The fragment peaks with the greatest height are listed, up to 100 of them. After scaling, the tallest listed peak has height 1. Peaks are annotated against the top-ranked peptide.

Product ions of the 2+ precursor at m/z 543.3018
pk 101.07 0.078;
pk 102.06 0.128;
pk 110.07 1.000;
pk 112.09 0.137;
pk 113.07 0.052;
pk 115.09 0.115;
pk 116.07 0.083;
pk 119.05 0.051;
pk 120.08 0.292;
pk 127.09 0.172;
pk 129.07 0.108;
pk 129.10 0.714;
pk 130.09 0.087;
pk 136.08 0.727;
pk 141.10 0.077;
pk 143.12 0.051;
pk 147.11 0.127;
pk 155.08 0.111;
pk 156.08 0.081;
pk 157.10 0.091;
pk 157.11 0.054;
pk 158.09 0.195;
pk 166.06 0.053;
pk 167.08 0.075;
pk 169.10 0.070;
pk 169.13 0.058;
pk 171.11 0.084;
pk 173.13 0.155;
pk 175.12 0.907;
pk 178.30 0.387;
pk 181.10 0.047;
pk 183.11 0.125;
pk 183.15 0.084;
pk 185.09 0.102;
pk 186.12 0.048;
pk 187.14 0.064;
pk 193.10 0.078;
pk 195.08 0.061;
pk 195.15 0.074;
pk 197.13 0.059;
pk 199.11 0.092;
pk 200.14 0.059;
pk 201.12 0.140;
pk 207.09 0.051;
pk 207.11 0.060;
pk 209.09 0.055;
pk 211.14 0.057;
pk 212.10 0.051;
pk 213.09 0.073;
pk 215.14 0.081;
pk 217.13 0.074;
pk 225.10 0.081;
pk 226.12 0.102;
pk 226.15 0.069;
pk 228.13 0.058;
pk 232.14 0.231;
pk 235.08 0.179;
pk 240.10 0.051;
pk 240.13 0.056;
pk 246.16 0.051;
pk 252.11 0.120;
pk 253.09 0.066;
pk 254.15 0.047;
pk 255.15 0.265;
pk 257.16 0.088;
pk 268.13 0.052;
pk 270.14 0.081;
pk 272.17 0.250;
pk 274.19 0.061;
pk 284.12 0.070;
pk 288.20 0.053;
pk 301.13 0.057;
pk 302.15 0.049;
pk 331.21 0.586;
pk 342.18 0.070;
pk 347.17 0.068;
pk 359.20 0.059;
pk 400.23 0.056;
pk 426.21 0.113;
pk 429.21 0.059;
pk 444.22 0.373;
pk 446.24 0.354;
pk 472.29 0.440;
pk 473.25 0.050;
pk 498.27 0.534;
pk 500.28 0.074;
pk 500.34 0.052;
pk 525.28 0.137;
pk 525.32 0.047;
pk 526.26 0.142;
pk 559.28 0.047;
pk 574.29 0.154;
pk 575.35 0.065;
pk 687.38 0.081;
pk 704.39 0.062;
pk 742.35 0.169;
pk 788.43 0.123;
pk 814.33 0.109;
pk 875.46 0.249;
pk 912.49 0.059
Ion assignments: y1 +R at 175.12; y3 +PS at 359.20; y4 +N at 473.25; y5 +T at 574.29; y6 +L at 687.38; y7 +T at 788.43; y8 +S at 875.46; b2 +LP at 211.14; y1-H2O at 157.11; y1-NH3 at 158.09; y3-NH3 at 342.18; a2 at 183.15; immonium R-NH3 at 112.09
ID: LPSTLTNPSR (probable, 90%)
Elemental formula: C46H80N14O16 | Monoisotopic mass: 1084.5877 Da | Precursor mass error: +1.3 ppm | Matched intensity: 15% | Backbone bonds with an ion: 7 of 9 | Taxon: Scylla paramamosain | Measured neutral mass: 1084.589 Da

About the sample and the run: The sample was taken from Scylla paramamosain. The digestion used trypsin. The fragmentation method was HCD, and the measurements were made on Orbitrap Fusion Lumos.